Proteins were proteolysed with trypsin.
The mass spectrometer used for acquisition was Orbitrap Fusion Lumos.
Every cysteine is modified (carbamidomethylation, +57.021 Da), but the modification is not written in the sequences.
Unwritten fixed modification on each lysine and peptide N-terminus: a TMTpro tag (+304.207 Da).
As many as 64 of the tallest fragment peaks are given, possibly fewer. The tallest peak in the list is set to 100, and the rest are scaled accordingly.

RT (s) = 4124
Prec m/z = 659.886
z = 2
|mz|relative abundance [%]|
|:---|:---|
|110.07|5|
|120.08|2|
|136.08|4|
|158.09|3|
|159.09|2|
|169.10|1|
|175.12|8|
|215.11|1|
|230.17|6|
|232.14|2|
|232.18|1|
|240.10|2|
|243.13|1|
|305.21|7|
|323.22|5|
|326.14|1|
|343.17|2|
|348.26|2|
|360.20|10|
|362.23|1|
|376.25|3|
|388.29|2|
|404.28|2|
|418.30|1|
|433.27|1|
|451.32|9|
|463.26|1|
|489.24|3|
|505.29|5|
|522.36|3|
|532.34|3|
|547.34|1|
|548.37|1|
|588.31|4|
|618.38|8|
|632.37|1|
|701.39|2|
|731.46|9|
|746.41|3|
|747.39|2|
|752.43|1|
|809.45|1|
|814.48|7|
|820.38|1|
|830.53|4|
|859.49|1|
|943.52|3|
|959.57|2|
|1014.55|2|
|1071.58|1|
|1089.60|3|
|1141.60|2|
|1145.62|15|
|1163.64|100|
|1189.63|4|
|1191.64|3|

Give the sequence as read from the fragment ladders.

Precursor record: m/z 659.886 | charge 2+ | neutral mass 1317.757 Da.

y series from the C-terminal end, starting value H2O + H+ (19.018):
y1 175.12: +156.10 = R
y2 232.14: +57.02 = G
y3 360.20: +128.06 = Q
y4 489.24: +129.04 = E
y5 588.31: +99.07 = V
y6 701.39: +113.08 = L/I
y7 814.48: +113.09 = L/I
y8 943.52: +129.04 = E
From the final y ion to the full peptide (MH+): 375.24 = A with the terminal +304.21

b ions read from the N-terminal end; the starting point is a proton (1.007):
b1 376.25: +375.24 = A with the terminal +304.21
b2 505.29: +129.04 = E
b3 618.38: +113.09 = L/I
b4 731.46: +113.08 = L/I
b5 830.53: +99.07 = V
b6 959.57: +129.04 = E
From the last b ion up to MH+ less water: 341.18 = a gap that this step does not resolve

The matched sequence, AELLVEQGR, has a theoretical mass of 1317.758 Da. Note that the steps do not separate L from I.

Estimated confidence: 0.99
Fragment ions:
360.20 → y3
731.46 → b4
618.38 → b3
175.12 → y1
814.48 → y7
305.21 → intact tag
505.29 → b2
588.31 → y5
830.53 → b5
943.52 → y8
376.25 → b1
158.09 → y1-NH3
489.24 → y4
959.57 → b6
232.14 → y2
348.26 → a1
701.39 → y6
343.17 → y3-NH3
215.11 → y2-NH3
463.26 → y8-H2O^2